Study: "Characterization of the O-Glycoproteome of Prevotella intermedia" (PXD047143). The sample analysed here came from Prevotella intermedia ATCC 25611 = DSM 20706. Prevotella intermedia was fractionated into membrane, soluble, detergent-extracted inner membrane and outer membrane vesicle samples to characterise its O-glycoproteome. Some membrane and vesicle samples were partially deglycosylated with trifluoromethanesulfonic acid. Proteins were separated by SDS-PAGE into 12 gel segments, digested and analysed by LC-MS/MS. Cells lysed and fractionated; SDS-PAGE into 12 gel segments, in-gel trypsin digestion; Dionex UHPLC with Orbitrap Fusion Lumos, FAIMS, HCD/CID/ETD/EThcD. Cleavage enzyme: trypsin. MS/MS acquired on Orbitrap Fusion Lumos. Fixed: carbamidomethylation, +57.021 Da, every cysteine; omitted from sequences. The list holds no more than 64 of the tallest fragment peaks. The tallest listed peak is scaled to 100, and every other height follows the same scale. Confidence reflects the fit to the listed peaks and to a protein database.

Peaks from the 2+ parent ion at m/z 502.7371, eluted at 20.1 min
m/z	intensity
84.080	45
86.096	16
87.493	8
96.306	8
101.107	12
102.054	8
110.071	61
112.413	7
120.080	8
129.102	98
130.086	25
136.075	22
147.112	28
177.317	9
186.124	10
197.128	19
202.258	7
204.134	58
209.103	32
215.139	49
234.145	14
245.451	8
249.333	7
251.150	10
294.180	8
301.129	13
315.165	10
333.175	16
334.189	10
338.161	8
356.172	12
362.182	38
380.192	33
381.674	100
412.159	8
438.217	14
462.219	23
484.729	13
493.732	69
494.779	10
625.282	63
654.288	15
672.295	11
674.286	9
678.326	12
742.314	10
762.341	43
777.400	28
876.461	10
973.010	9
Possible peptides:
1. ELHYEEGK (99%)
Error: -1.4 ppm; Bonds covered: 7 of 7; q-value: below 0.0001; Neutral mass: 1003.460 Da; Residues whose order the peaks leave open: none
Peak assignments:
ion	m/z
imm. K-17	84.080
imm. L/I	86.096
imm. K	101.107
a1	102.054
imm. H	110.071
y1-18	129.102
y1-17	130.086
imm. Y	136.075
y1	147.112
y2-18	186.124
y2	204.134
a2	215.139
int. LH	251.150
int. HY	301.129
y3-18	315.165
y3	333.175
b3-18	362.182
b3	380.192
y6^2	381.674
y7^2	438.217
y4	462.219
p-18^2	493.732
y5	625.282
b5-18	654.288
b5	672.295
y6	762.341